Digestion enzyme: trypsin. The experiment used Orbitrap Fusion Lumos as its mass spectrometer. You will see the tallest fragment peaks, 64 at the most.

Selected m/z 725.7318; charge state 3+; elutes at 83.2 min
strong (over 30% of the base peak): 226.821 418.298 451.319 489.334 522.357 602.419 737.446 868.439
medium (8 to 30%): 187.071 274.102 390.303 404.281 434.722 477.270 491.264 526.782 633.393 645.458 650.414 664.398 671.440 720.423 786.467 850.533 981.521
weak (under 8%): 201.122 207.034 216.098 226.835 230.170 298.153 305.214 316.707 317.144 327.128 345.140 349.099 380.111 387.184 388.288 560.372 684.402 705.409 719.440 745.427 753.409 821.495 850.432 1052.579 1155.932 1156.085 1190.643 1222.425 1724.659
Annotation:
- 451.319: y1
- 522.357: y2
- 650.414: y3
- 737.446: y4
- 850.533: y5
- 418.298: b1
- 489.334: b2
- 602.419: b3
- 753.409: b4
- 868.439: b5
- 981.521: b6
- 633.393: y3-NH3
- 719.440: y4-H2O
- 720.423: y4-NH3
- 850.432: b5-H2O
- 390.303: a1
- 187.071: internal GE
- 201.122: internal IS
- 216.098: internal SQ
- 274.102: internal SGE
- 345.140: internal ASGE
- 380.111: internal LC[+47.9847]D
- 387.184: internal DIAS
- 305.214: cleaved tag
Match: [+304.2071]-LALC[+47.9847]DIASGEISQAK[+304.2071]
Confidence: good, 90%
Other contenders: n/a
Molecular formula: C80[13C]14H161N19[15N]4O32S; Precursor error: -0.6 ppm; Matched intensity: 68%; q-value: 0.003; Observed mass: 2174.174 Da; Order not fixed by the main ion series: A7-E10